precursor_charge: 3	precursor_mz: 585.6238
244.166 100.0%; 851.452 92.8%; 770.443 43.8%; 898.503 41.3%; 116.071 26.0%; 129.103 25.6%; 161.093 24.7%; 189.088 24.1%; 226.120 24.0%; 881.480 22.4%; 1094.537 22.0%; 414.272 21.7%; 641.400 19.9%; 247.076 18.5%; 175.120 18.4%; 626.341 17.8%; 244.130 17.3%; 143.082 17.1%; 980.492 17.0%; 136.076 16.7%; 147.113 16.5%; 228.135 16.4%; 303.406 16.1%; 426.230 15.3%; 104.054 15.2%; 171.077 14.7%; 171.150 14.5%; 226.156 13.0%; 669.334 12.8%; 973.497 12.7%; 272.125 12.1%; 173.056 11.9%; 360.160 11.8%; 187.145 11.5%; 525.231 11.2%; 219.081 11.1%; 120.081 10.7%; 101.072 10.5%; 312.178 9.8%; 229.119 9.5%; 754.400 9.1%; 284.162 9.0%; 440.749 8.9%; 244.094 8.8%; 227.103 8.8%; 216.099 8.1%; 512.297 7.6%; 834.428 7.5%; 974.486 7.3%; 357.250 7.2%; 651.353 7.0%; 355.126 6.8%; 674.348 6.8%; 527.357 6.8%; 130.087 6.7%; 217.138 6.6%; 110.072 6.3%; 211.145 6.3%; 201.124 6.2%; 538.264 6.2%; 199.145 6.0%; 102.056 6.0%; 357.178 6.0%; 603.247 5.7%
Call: STIDMLNEPQNSLHR - high, 99%
Monoisotopic mass: 1753.8417 Da | Mass error: +4.5 ppm | Matched intensity: 33% | Backbone bonds with an ion: 9 of 14 | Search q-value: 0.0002 | Species: Drosophila melanogaster | Observed mass: 1753.850 Da | Termini: one end was not made by the enzyme | Residues the ladder does not order: S1-T2, I3-L6, S12-L13
Peaks accounted for:
101.072  imm. Q
102.056  imm. E
104.054  imm. M
110.072  imm. H
161.093  a2
171.077  b2-H2O
175.120  y1
189.088  b2
284.162  b3-H2O
312.178  y2
357.178  internal LNE
360.160  internal IDM
426.230  y7(2+)
512.297  y4
626.341  y5
754.400  y6
851.452  y7
980.492  y8
1094.537  y9

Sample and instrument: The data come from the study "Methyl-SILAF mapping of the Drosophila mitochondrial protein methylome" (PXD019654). The origin of the sample is Drosophila melanogaster. The digestion used trypsin. Precursors were fragmented using HCD.